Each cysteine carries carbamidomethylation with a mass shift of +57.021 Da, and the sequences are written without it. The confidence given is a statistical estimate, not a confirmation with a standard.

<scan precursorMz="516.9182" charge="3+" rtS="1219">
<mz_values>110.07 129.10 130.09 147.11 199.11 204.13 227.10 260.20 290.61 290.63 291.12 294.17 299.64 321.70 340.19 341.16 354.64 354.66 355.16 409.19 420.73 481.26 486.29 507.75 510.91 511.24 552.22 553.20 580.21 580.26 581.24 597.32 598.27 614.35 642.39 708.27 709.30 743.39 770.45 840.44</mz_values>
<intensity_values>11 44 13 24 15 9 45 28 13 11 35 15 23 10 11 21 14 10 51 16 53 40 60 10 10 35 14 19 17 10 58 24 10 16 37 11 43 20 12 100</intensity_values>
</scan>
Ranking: {"RHN(deam)GDQPEQPELK": 0.99}
Mods: deamidation on N3
Theoretical neutral mass: 1547.7328 Da
Explained intensity: 70%
Species: Homo sapiens
Annotation:
| m/z | ion |
|---|---|
| 110.07 | H immonium |
| 129.10 | y1-H2O |
| 130.09 | y1-NH3 |
| 147.11 | y1 |
| 199.11 | int(PE-CO) |
| 227.10 | int(PE) |
| 260.20 | y2 |
| 291.12 | b5 2+ |
| 294.17 | b2 |
| 340.19 | int(PEL) |
| 355.16 | b6 2+ |
| 409.19 | b3 |
| 420.73 | y7 2+ |
| 486.29 | y4 |
| 511.24 | precursor-NH3 3+ |
| 581.24 | b5 |
| 597.32 | y5-NH3 |
| 614.35 | y5 |
| 709.30 | b6 |
| 743.39 | y6 |
| 840.44 | y7 |

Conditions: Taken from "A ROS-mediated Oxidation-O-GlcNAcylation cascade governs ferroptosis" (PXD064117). Species of origin: Homo sapiens. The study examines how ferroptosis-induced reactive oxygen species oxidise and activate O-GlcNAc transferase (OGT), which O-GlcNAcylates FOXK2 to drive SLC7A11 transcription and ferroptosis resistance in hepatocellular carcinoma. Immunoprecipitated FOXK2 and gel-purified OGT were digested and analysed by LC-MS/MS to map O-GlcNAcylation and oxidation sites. Recorded for this sample: material: immunoprecipitated FOXK2 protein; extract: FOXK2 immunoprecipitation, S-Trap digest. Peptides were generated by digestion with trypsin. Acquisition details: instrument Orbitrap Fusion Lumos, fragmentation HCD.